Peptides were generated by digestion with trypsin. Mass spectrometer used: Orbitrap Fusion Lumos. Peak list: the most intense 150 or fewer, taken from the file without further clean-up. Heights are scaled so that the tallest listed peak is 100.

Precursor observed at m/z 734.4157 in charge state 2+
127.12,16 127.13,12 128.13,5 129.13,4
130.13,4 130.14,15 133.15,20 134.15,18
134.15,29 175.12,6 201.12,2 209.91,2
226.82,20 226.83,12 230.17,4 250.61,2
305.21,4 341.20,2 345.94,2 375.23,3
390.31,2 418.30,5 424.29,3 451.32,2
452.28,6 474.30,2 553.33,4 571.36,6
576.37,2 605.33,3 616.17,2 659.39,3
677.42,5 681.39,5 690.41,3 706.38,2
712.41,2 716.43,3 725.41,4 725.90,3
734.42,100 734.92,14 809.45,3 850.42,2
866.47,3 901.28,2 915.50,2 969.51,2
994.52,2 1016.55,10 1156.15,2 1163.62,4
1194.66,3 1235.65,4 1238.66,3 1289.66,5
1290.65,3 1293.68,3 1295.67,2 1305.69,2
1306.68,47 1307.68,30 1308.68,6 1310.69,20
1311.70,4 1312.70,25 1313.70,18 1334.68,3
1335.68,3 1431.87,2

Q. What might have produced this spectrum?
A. [+304.2071]-FTQQGQVTVR (almost certain, 99%)

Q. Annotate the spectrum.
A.
mz,ion
175.12,y1
375.23,y3
474.30,y4
659.39,y6
915.50,y8
1016.55,y9
452.28,b1
553.33,b2
681.39,b3
809.45,b4
866.47,b5
994.52,b6
1194.66,b8
424.29,a1
725.41,prec-H2O++
734.42,prec++
305.21,tag ion
127.12,tag reporter
127.13,tag reporter
128.13,tag reporter
129.13,tag reporter
130.13,tag reporter
130.14,tag reporter
133.15,tag reporter
134.15,tag reporter
134.15,tag reporter
734.92,prec++ M+1

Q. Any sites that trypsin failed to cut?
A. Count: 0.